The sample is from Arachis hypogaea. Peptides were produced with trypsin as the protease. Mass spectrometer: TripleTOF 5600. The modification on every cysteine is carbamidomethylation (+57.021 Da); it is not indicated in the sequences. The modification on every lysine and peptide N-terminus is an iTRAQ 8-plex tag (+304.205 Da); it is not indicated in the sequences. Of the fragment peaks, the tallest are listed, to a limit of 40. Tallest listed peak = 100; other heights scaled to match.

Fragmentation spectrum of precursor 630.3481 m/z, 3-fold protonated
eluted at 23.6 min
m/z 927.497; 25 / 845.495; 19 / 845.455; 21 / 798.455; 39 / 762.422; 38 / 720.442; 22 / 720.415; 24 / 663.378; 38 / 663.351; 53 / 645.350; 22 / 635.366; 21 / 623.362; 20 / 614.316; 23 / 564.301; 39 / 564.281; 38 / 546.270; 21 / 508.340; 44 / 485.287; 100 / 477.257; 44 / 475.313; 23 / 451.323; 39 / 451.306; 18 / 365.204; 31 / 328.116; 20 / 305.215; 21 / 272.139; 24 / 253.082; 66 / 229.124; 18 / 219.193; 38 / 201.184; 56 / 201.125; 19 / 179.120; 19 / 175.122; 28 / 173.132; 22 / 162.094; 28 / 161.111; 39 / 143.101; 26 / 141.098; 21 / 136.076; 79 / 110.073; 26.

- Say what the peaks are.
  y1 +R (175.122) | y4 +PVN (485.287) | y5 +E (614.316) | y7 +AL (798.455) | y8 +E (927.497) | y12^2 (663.378) | b2 +GN[Deamidated] (477.257) | b3 +S (564.301) | b4 +V (663.351) | b5 +V (762.422) | y2-NH3 (272.139) | b4-H2O (645.350) | b6-H2O (845.455) | whole tag (305.215)

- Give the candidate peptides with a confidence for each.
  * GN[Deamidated]SVVTVEALEPVNR 0.98

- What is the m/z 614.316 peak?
  The ion y5 gives the peak at m/z 614.316; it corresponds to the last 5 residues (EPVNR), charge 1+.

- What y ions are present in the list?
  y1, y4, y5, y7, y8 and y12.

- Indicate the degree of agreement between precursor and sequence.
  Theoretical m/z = 630.3476, thus error = +0.9 ppm.

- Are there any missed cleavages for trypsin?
  Missed cleavages: none.